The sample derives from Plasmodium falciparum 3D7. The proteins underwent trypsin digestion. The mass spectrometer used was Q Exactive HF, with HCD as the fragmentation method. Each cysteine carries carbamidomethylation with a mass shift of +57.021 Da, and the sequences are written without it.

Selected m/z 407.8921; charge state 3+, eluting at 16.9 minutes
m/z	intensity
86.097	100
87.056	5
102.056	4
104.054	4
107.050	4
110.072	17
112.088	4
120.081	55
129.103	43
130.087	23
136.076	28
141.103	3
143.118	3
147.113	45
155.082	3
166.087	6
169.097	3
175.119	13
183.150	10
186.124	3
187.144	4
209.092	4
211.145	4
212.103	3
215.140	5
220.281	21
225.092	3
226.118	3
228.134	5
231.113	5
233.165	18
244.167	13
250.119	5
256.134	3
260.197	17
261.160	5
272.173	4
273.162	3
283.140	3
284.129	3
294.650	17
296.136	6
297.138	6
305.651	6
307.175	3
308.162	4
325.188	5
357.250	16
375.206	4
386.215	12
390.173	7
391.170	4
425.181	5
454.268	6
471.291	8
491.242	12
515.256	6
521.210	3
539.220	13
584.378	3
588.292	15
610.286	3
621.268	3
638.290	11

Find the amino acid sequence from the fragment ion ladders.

For precursor m/z 407.8921 and charge 3+: neutral mass 1220.654 Da.

y ladder from the C-terminus, baseline water + proton = 19.018:
y1 147.113: +128.095 = K
y2 260.197: +113.084 = L/I
y3 357.250: +97.053 = P
y4 471.291: +114.041 = N
y5 584.378: +113.087 = L/I
Subtract the last y ion from the whole peptide (MH+): 637.28 = a gap of unknown composition

From a start of one proton (1.007), the b ions read from the N-terminal end:
b 296.136: +295.129 = a gap of unknown composition
b 425.181: +129.045 = E
b 539.220: +114.039 = N
b 638.290: +99.070 = V

What the steps support is <295.129>ENVLNPLK; they leave the rest open. Mass does not tell L from I, so L stands for either.

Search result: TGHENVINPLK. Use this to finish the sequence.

TGH weighs 295.128, for the gap of 295.129.
The whole peptide comes to 1220.651 Da, against 1220.654 measured.

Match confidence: 0.99
Annotated peaks:
86.10 imm(L/I)
87.06 imm(N)
102.06 imm(E)
110.07 imm(H)
129.10 y1-H2O
130.09 y1-NH3
147.11 y1
183.15 PL-CO internal
211.15 PL internal
212.10 NP internal
228.13 IN internal
260.20 y2
296.14 b3
325.19 INP internal
357.25 y3
425.18 b4
454.27 y4-NH3
471.29 y4
521.21 b5-H2O
539.22 b5
584.38 y5
621.27 b6-NH3
638.29 b6